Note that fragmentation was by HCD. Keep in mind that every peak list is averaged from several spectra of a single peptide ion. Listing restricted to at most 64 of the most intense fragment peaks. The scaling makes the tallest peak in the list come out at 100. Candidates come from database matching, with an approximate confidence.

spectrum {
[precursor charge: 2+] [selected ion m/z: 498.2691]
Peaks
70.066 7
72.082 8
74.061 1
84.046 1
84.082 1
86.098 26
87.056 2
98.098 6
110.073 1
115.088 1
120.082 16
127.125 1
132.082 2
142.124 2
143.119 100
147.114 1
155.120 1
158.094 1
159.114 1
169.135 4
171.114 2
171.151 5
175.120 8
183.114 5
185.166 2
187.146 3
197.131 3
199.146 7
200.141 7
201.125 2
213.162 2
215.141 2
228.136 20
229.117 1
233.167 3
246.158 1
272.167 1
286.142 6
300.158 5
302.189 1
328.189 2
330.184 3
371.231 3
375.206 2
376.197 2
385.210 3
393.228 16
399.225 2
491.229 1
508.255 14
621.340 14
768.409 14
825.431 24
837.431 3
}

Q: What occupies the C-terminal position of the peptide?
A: Arginine, symbol R.

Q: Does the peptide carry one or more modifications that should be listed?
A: Yes, the peptide has carbamidomethylation on the N-terminus.

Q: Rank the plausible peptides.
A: (cam)-LGFIDFAR
Est. probability: 99%

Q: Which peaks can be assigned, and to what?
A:
86.098 imm(L/I)
120.082 imm(F)
143.119 a1+
158.094 y1-NH3+
171.114 b1+
175.120 y1+
200.141 a2+
201.125 ID-CO internal
228.136 b2+
229.117 ID internal
246.158 y2+
375.206 b3+
376.197 y3-NH3+
393.228 y3+
491.229 y4-NH3+
508.255 y4+
621.340 y5+
768.409 y6+
825.431 y7+

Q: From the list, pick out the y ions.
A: y1, y2, y3, y4, y5, y6 and y7.

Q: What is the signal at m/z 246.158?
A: m/z 246.158 is assigned as y2+, that is, the last 2 residues (AR), charge 1+.